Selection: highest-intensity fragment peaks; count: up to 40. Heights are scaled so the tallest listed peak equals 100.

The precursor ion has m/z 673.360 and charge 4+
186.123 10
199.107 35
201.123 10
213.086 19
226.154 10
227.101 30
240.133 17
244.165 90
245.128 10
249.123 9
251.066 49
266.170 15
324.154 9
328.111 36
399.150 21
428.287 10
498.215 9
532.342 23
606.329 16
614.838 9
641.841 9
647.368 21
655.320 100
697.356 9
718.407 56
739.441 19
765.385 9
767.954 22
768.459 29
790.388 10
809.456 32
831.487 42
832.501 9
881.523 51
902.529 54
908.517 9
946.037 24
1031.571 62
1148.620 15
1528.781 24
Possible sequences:
1. APPEPATLKGTVPDDAVEALADSLGKK: probable, 90%
Matched intensity: 37%; Cleavages seen: 8 of 26; From protein: Calpastatin (CAST, P20810); Residues: 418-444; Neutral mass: 2689.411 Da; Residues the ladder does not order: A1-E4, P5-V12, P13-V17, S23-K27
Ions assigned: {"int PPE": 324.15, "int PDD": 328.11, "int PDDA": 399.15, "y4-NH3": 428.29, "int PDDAV": 498.22, "y5": 532.34, "y6": 647.37, "y7": 718.41, "y8": 831.49, "y9": 902.53, "y10": 1031.57, "y23^2+": 1148.62, "y15": 1528.78}

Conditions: The origin of the sample is Homo sapiens. Recorded for this sample: material: colon mucosa biopsy (sigmoid); clinical group: ulcerative colitis (non-inflamed tissue); method: nanoLC C18, Q Exactive Plus, positive DDA, label-free. Fragmented by HCD.